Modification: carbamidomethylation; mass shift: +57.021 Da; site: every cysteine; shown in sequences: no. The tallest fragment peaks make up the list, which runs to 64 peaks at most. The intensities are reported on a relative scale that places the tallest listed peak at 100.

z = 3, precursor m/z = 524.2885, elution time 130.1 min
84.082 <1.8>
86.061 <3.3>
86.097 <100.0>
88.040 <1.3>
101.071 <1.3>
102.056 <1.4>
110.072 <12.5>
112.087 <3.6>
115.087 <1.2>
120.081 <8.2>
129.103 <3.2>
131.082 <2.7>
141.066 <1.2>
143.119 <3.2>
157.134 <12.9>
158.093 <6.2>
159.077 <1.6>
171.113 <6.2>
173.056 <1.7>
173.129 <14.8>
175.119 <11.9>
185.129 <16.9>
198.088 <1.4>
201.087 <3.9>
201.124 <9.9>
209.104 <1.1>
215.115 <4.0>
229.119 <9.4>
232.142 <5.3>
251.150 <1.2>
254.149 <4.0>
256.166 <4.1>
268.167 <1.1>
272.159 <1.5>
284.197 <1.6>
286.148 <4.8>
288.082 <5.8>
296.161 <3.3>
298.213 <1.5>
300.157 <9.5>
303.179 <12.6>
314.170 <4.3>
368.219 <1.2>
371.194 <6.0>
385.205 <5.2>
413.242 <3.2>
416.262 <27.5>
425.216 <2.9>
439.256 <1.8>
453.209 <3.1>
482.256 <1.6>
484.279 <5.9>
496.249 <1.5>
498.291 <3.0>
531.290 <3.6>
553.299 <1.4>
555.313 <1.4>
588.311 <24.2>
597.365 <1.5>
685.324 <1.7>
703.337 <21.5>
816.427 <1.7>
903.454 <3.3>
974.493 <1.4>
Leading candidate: LAVEALASLDGDLAGR
Confidence: 99%
Mods: none | Calculated mass: 1569.8362 Da | Matched intensity: 86% | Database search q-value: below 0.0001 | Protein: Creatine kinase B-type (CKB, A0ABI7XBY7) | Location: 240-255 | Neutral mass: 1569.844 Da | Order not fixed by the main ion series: L1-A2
Fragment annotation: 86.097 is L/I immonium | 88.040 is D immonium | 102.056 is E immonium | 112.087 is R-NH3 immonium | 131.082 is int AS-CO | 141.066 is int AS-H2O | 143.119 is int AV-CO | 157.134 is a2 | 158.093 is y1-NH3 | 159.077 is int AS | 171.113 is int AV | 173.056 is int DG | 173.129 is int SL-CO | 175.119 is y1 | 185.129 is b2 | 201.087 is int EA | 201.124 is int SL | 215.115 is y2-NH3 | 229.119 is int VE | 232.142 is y2 | 254.149 is int LAS-H2O | 256.166 is int ALA | 272.159 is int LAS | 284.197 is b3 | 286.148 is y3-NH3 | 288.082 is int DGD | 296.161 is int EAL-H2O | 300.157 is int AVE | 303.179 is y3 | 314.170 is int EAL | 371.194 is int AVEA | 413.242 is b4 | 416.262 is y4 | 484.279 is b5 | 531.290 is y5 | 588.311 is y6 | 597.365 is b6 | 685.324 is y7-H2O | 703.337 is y7 | 816.427 is y8 | 903.454 is y9 | 974.493 is y10

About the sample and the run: Species: Felis catus. Sample conditions: material: brain tissue; health: healthy. Enzyme used for proteolysis: trypsin. Precursors were fragmented using HCD; instrument: Q Exactive HF.